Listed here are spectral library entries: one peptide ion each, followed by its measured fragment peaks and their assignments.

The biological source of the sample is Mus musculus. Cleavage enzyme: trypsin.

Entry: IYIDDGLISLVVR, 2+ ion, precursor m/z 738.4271
-----
> (136.076 3843) imm. Y
> (175.119 620) y1
> (177.400 104)
> (201.122 184) internal IS
> (222.061 109)
> (229.116 358) internal ID
> (249.160 9536) a2
> (258.143 131)
> (274.187 380) y2
> (277.155 6611) b2
> (286.139 277) internal DGL
> (288.083 240) internal DDG
> (317.222 129)
> (344.145 302) internal IDD
> (345.219 172)
> (373.257 369) y3
> (390.239 281) b3
> (390.587 102)
> (392.181 361) internal YID
> (401.167 786) internal IDDG
> (486.255 220)
> (486.343 417) y4
> (505.267 236) b4
> (507.211 211) internal YIDD
> (514.248 351)
> (528.322 150)
> (536.237 114)
> (556.268 105)
> (564.232 237)
> (573.372 2651) y5
> (583.270 192)
> (602.282 154) b5-H2O
> (620.292 198) b5
> (627.337 194)
> (649.319 202) a6
> (677.315 434) b6
> (686.456 3240) y6
> (762.414 158)
> (790.401 247) b7
> (799.538 893) y7
> (856.561 3210) y8
> (959.026 101)
> (966.661 110)
> (971.588 3062) y9
> (1068.604 319) y10-H2O
> (1086.615 10000) y10
> (1181.688 300) y11-H2O
> (1199.699 7925) y11
> (1203.675 128)
> (1362.764 1584) y12
> (1363.749 322)
> (1372.722 149)
-----
Assignment confidence: very strong